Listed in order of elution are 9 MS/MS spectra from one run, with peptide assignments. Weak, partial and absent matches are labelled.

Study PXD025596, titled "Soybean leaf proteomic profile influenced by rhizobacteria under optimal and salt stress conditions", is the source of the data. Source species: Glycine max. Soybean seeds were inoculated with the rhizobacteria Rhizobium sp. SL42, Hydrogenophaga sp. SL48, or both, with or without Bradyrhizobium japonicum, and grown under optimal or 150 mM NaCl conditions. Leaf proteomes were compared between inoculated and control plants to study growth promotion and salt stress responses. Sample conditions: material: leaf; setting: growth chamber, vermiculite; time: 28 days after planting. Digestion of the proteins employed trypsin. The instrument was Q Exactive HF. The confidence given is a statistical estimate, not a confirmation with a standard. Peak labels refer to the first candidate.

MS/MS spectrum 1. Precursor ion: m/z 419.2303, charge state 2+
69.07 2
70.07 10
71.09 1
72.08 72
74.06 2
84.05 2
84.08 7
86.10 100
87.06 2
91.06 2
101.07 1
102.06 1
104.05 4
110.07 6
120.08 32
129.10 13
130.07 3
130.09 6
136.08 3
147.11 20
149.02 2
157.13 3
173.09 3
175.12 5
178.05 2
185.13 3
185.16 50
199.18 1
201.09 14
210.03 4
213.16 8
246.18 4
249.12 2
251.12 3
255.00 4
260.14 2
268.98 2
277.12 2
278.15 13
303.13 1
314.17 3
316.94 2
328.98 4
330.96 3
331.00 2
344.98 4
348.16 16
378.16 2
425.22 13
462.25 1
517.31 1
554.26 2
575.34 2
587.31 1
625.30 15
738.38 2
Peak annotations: 147.11 y(1); 278.15 y(2); 425.22 y(3); 554.26 y(4); 625.30 y(5); 738.38 y(6); 213.16 b(2); 129.10 y(1)-H2O; 130.09 y(1)-NH3; 260.14 y(2)-H2O; 185.16 a(2); 157.13 IA-CO internal; 173.09 AE-CO internal; 185.13 IA internal; 201.09 AE internal; 249.12 EF-CO internal; 277.12 EF internal; 314.17 IAE internal; 348.16 AEF internal; 72.08 immonium V; 84.05 immonium E-H2O; 84.08 immonium K-NH3; 86.10 immonium L/I; 102.06 immonium E; 104.05 immonium M; 120.08 immonium F
Candidates:
1. VIAEFMK (confidence 99%)
Molecular formula: C39H64N8O10S | Monoisotopic mass: 836.4466 Da

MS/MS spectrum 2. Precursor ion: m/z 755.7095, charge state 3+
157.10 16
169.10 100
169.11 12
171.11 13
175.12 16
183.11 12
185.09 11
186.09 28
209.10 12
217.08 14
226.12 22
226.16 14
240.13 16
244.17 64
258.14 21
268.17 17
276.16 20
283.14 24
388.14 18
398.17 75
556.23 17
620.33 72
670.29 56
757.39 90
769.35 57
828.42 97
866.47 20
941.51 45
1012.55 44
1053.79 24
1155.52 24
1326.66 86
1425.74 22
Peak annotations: 276.16 y(2); 620.33 y(6); 757.39 y(7); 828.42 y(8); 941.51 y(9); 1012.55 y(10); 1326.66 y(13); 1425.74 y(14); 171.11 b(2); 268.17 b(3); 258.14 y(2)-H2O; 157.10 VG internal; 169.10 PA internal; 186.09 AN internal; 209.10 AH internal; 226.12 PAG internal; 283.14 PAGG internal; 388.14 DSAN internal; 398.17 PAGGD internal
Candidates:
1. GLPAGGDSANVGQEAIAHGSTVEK (confidence 90%)
Molecular formula: C94H153N29O36 | Monoisotopic mass: 2264.1033 Da

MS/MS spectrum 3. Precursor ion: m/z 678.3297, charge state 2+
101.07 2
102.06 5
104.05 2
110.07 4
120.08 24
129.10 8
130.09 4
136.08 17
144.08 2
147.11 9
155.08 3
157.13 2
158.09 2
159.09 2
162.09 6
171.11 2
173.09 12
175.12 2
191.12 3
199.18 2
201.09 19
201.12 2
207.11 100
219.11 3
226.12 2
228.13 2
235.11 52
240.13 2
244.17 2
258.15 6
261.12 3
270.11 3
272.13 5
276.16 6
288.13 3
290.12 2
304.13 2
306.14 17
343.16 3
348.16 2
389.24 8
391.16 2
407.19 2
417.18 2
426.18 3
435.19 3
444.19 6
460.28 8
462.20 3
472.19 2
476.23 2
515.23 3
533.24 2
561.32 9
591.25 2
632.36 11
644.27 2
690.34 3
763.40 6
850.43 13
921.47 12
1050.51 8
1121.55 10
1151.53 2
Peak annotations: 147.11 y(1); 276.16 y(2); 389.24 y(3); 460.28 y(4); 561.32 y(5); 632.36 y(6); 763.40 y(7); 850.43 y(8); 921.47 y(9); 1050.51 y(10); 1121.55 y(11); 235.11 b(2); 306.14 b(3); 435.19 b(4); 129.10 y(1)-H2O; 130.09 y(1)-NH3; 258.15 y(2)-H2O; 288.13 b(3)-H2O; 417.18 b(4)-H2O; 207.11 a(2); 407.19 a(4); 155.08 AT-H2O internal; 173.09 AT internal; 191.12 FA-CO internal; 201.09 AE internal; 219.11 FA internal; 290.12 ASM internal; 304.13 MAT internal; 348.16 FAE internal; 391.16 SMAT internal; 102.06 immonium E; 104.05 immonium M; 120.08 immonium F
Candidates:
1. SFAEASMATALEK (confidence 99%)
Molecular formula: C58H94N14O21S | Monoisotopic mass: 1354.6439 Da

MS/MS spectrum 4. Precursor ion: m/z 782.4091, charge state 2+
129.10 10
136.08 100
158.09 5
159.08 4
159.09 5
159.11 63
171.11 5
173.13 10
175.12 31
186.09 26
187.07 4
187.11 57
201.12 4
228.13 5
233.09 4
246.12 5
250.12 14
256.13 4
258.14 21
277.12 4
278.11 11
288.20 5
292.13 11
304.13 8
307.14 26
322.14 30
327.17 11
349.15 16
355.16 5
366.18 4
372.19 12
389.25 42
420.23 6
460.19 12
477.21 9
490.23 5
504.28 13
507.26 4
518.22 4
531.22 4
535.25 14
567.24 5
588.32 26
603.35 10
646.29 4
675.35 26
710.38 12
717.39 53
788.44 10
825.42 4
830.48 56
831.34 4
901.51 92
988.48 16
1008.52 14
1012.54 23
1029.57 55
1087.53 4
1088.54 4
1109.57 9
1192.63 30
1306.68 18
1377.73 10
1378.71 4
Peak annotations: 175.12 y(1); 288.20 y(2); 389.25 y(3); 504.28 y(4); 603.35 y(5); 717.39 y(6); 830.48 y(7); 901.51 y(8); 1029.57 y(9); 1192.63 y(10); 1306.68 y(11); 187.11 b(2); 258.14 b(3); 372.19 b(4); 535.25 b(5); 158.09 y(1)-NH3; 1012.54 y(9)-NH3; 355.16 b(4)-NH3; 518.22 b(5)-NH3; 646.29 b(6)-NH3; 159.11 a(2); 507.26 a(5); 171.11 VA internal; 186.09 AN internal; 228.13 IN internal; 250.12 NY-CO internal; 278.11 NY internal; 292.13 YQ internal; 349.15 ANY internal; 477.21 ANYQ internal; 136.08 immonium Y
Candidates:
1. SVANYQAINVDTLR (confidence 99%)
Molecular formula: C67H110N20O23 | Monoisotopic mass: 1562.8053 Da
Likely co-fragmented peptide: TGYMTGYISPAIC[Carbamidomethyl]K/2 at m/z 781.37, with 159.08 b(2); 307.14 y(2); 322.14 b(3); 420.23 y(3); 588.32 y(5); 675.35 y(6); 1008.52 y(9); 1109.57 y(10)

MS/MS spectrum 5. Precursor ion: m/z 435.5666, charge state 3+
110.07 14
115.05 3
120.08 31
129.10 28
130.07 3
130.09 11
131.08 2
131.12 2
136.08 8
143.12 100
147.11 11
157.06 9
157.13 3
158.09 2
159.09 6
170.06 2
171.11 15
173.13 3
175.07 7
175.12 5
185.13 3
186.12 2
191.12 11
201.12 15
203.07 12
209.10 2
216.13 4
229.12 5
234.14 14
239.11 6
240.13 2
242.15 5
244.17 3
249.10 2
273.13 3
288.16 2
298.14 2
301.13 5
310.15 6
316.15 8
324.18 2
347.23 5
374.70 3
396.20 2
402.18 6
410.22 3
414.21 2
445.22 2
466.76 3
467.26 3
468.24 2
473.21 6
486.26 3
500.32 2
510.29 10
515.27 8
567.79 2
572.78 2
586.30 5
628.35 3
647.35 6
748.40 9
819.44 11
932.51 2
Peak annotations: 147.11 y(1); 234.14 y(2); 347.23 y(3); 510.29 y(4); 647.35 y(5); 324.18 y(5)²⁺; 748.40 y(6); 374.70 y(6)²⁺; 819.44 y(7); 410.22 y(7)²⁺; 932.51 y(8); 466.76 y(8)²⁺; 567.79 y(10)²⁺; 171.11 b(2); 486.26 b(5); 129.10 y(1)-H2O; 130.09 y(1)-NH3; 216.13 y(2)-H2O; 515.27 y(9)-H2O²⁺; 240.13 b(3)-H2O; 468.24 b(5)-H2O; 143.12 a(2); 157.13 LA-CO internal; 173.13 LS-CO internal; 175.07 SD-CO internal; 185.13 LA internal; 201.12 LS internal; 203.07 SD internal; 229.12 DL internal; 239.11 TH internal; 273.13 HY-CO internal; 298.14 LSD-H2O internal; 301.13 HY internal; 310.15 ATH internal; 316.15 LSD internal; 402.18 THY internal; 414.21 HYL internal; 473.21 ATHY internal; 110.07 immonium H; 136.08 immonium Y; 467.26 y(8)²⁺ 13C
Candidates:
1. GLSDLATHYLSK (confidence 99%)
Molecular formula: C58H93N15O19 | Monoisotopic mass: 1303.6772 Da

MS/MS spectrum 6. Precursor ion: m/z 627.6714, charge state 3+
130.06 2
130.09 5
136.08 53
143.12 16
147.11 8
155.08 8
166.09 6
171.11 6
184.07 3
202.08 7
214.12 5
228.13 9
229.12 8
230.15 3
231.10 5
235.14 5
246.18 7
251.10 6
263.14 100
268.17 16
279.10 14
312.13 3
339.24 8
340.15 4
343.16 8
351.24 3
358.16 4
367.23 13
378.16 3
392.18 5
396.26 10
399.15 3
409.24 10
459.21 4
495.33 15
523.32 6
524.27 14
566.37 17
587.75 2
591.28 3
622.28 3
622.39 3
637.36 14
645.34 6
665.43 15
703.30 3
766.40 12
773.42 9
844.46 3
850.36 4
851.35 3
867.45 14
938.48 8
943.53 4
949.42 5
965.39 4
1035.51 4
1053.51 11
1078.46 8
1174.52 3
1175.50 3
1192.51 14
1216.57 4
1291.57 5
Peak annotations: 147.11 y(1); 246.18 y(2); 409.24 y(3); 524.27 y(4); 637.36 y(5); 766.40 y(6); 867.45 y(7); 938.48 y(8); 1053.51 y(9); 1216.57 y(10); 171.11 b(2); 396.26 b(4); 566.37 b(6); 665.43 b(7); 943.53 b(9); 130.09 y(1)-NH3; 1035.51 y(9)-H2O; 143.12 a(2); 268.17 PGL internal; 340.15 EID-H2O internal; 358.16 EID internal; 367.23 PGLV internal; 378.16 VYD internal; 392.18 IDY internal; 459.21 TEID internal; 136.08 immonium Y
Candidates:
1. AVKPGLVYDATEIDYVK (confidence 99%)
Molecular formula: C87H137N19O27 | Monoisotopic mass: 1879.9931 Da

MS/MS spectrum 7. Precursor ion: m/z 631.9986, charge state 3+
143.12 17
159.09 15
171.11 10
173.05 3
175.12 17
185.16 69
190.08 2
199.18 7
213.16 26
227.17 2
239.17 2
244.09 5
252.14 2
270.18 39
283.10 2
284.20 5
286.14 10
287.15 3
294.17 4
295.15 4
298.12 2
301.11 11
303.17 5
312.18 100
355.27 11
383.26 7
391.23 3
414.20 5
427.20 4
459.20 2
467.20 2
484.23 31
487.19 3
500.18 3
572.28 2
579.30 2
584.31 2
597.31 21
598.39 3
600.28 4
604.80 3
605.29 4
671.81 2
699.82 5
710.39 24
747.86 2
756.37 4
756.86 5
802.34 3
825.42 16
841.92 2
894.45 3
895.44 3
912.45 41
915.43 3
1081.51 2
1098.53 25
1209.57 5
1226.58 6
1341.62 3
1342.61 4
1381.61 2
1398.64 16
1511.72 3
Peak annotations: 175.12 y(1); 312.18 y(2); 427.20 y(3); 484.23 y(4); 597.31 y(5); 710.39 y(6); 825.42 y(7); 912.45 y(8); 1098.53 y(9); 1226.58 y(10); 1341.62 y(11); 1398.64 y(12); 699.82 y(12)²⁺; 1511.72 y(13); 756.37 y(13)²⁺; 213.16 b(2); 270.18 b(3); 383.26 b(4); 294.17 y(2)-H2O; 295.15 y(2)-NH3; 579.30 y(5)-H2O; 894.45 y(8)-H2O; 1081.51 y(9)-NH3; 1209.57 y(10)-NH3; 604.80 y(10)-H2O²⁺; 1381.61 y(12)-NH3; 185.16 a(2); 355.27 a(4); 143.12 GI-CO internal; 171.11 GI internal; 173.05 GD internal; 199.18 II-CO internal; 227.17 II internal; 244.09 DQ internal; 284.20 GII internal; 286.14 IGD internal; 301.11 GDQ internal; 414.20 IGDQ internal; 487.19 GDQW internal; 159.09 immonium W; 605.29 y(10)-H2O²⁺ 13C; 1342.61 y(11) 13C
Candidates:
1. IVGIIGDQWSDLLGDHR (confidence 99%)
Molecular formula: C84H132N24O26 | Monoisotopic mass: 1892.9745 Da

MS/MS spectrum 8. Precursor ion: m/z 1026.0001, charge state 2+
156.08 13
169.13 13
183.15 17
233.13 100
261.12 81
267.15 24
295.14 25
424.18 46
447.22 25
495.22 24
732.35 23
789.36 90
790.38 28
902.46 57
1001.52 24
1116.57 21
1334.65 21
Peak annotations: 447.22 y(4); 732.35 y(7); 902.46 y(9); 1001.52 y(10); 295.14 b(2); 789.36 b(6); 267.15 a(2); 233.13 PY-CO internal; 261.12 PY internal; 424.18 PYY internal; 495.22 PYYA internal
Candidates:
1. FFPYYAFNVLGGLDNEGK (confidence 90%)
Molecular formula: C99H135N21O27 | Monoisotopic mass: 2049.9836 Da

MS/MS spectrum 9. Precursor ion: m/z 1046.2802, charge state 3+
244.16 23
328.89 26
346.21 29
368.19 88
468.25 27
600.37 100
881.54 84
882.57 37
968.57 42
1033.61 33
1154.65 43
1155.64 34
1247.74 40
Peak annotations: 600.37 y(6); 881.54 y(9); 968.57 y(10); 1154.65 y(11); 1247.74 b(12); 368.19 PGVN internal; 468.25 PDLAA internal
Candidates:
1. ITPNILKPDLAAPGVNILAAWSPIAPISGVK (confidence 60%)